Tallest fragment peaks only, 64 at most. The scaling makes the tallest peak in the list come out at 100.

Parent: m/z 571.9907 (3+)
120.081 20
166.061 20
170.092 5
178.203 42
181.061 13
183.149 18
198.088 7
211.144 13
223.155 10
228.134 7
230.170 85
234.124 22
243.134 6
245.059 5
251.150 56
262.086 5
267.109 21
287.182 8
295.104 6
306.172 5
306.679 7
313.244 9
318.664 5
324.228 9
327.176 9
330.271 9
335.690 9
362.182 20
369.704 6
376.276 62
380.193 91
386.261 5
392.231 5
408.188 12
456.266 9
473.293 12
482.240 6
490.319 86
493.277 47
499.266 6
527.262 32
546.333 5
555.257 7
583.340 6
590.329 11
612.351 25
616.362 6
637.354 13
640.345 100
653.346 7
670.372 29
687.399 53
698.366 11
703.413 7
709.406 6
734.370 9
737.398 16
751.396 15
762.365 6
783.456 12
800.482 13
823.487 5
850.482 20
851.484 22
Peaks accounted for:
y1 +K(tmt) 376.276
y2 +N 490.319
y3 +M(ox) 637.354
y4 +N 751.396
b2 +IH 251.150
b3 +E 380.193
b4 +L 493.277
b5 +F 640.345
b6 +P 737.398
b7 +L 850.482
y2-NH3 473.293
y4-CH4SO 687.399
y4-NH3 734.370
y5-CH4SO 800.482
b3-H2O 362.182
a2 223.155
a5 612.351
a6 709.406
internal-PL-CO 183.149
internal-PL 211.144
internal-LN 228.134
internal-EL 243.134
internal-NM(ox) 262.086
internal-HE 267.109
internal-PLL 324.228
internal-HELF 527.262
immonium F 120.081
cleaved tag 230.170
b7 M+1 851.484
Candidate peptides: {"IHELFPLLNM(ox)NK(tmt)": "99%"}
PTMs: oxidation on M10 and a TMT 6/10/11-plex tag on K12; Formula: C76[13C]4H129N18[15N]O20S; Theoretical neutral mass: 1712.9487 Da; Mass error: +0.9 ppm; Cleavages seen: 10 of 11; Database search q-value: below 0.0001; Organism: Mus musculus

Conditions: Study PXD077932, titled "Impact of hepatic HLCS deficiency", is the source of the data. The biological material was derived from Mus musculus. Sample conditions: run type: fraction series; material: liver; genotype: Hlcs floxed; time: 24 h fasted; tmt mix: eGFP-injected control and iCre-injected Hlcs liver knockout; fraction: 12. Proteolysis was carried out with trypsin. Measured on Orbitrap Fusion Lumos (HCD).